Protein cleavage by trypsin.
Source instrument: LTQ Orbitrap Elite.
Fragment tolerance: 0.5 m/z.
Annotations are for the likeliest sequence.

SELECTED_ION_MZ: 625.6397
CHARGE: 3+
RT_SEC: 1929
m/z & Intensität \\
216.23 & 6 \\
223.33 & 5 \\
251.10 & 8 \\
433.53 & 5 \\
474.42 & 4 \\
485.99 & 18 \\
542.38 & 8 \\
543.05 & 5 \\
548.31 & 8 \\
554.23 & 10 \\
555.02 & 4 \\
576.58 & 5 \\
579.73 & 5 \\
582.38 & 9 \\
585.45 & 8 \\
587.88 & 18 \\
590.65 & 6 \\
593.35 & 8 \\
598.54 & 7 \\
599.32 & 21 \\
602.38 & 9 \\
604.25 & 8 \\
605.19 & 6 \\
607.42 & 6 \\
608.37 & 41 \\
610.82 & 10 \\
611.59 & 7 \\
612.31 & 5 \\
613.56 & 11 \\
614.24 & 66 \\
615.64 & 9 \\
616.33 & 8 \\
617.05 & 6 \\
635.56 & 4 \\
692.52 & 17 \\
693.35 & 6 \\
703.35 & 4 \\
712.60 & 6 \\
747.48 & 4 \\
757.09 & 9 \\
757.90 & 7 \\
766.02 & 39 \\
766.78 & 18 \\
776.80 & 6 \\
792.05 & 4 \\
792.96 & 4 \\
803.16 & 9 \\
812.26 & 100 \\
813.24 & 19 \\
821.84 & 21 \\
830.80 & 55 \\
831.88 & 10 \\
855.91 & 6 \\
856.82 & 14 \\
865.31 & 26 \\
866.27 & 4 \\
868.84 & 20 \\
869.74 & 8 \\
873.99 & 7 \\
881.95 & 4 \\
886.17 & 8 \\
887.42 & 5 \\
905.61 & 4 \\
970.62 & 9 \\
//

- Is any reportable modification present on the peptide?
  No modification to report.

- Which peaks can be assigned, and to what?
  y5 = 548.31; y9 = 970.62; y9(2+) = 485.99; y10(2+) = 542.38; y11(2+) = 610.82; y12(2+) = 692.52; y13(2+) = 766.02; y14(2+) = 830.80; y14(3+) = 554.23; y15(3+) = 587.88; b2 = 216.23; b7 = 905.61; b15(2+) = 865.31; y13-H2O(2+) or b13(2+) = 757.09

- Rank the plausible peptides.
  NTEFYHIPTHSDASKK [0.99]

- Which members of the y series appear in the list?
  y5, y9, y10, y11, y12, y13, y14 and y15.

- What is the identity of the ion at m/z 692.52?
  m/z: 692.52 | Ion: y12(2+) | Description: the last 12 residues (YHIPTHSDASKK), charge 2+

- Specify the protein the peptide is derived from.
  PDZ and LIM domain protein 5 (Pdlim5, Q8CI51), residues 247 to 262.

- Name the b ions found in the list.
  b2, b7 and b15.